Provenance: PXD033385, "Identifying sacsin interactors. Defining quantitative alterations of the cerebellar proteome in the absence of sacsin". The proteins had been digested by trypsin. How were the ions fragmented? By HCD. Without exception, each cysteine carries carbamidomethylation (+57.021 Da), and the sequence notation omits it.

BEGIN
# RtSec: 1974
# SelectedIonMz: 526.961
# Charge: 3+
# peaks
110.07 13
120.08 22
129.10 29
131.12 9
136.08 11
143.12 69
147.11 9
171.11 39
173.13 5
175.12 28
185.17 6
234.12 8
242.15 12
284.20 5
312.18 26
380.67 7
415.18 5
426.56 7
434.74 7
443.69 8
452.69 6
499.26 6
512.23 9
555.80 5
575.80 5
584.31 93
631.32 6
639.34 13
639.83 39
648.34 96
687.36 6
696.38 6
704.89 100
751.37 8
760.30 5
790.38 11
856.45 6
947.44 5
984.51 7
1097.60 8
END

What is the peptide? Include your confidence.
AVIQGLETLRGEHR (almost certain)

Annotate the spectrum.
{"175.12": "y1+", "312.18": "y2+", "434.74": "y7++", "499.26": "y8++", "555.80": "y9++", "584.31": "y10++", "648.34": "y11++", "704.89": "y12++", "171.11": "b2+", "284.20": "b3+", "575.80": "y10-NH3++", "639.34": "y11-H2O++", "639.83": "y11-NH3++", "143.12": "a2+", "242.15": "int(IQ)", "110.07": "imm. H"}

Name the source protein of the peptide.
Kinesin light chain 2 (KLC2, Q9H0B6, Homo sapiens), residues 23 to 36; the same sequence is also encoded elsewhere (other genes: 1).

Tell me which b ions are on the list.
b2 and b3.

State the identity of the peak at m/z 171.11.
Ion: b2+. m/z: 171.11. Corresponds to the first 2 residues (AV), charge 1+.

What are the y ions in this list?
y1, y2, y7, y8, y9, y10, y11 and y12.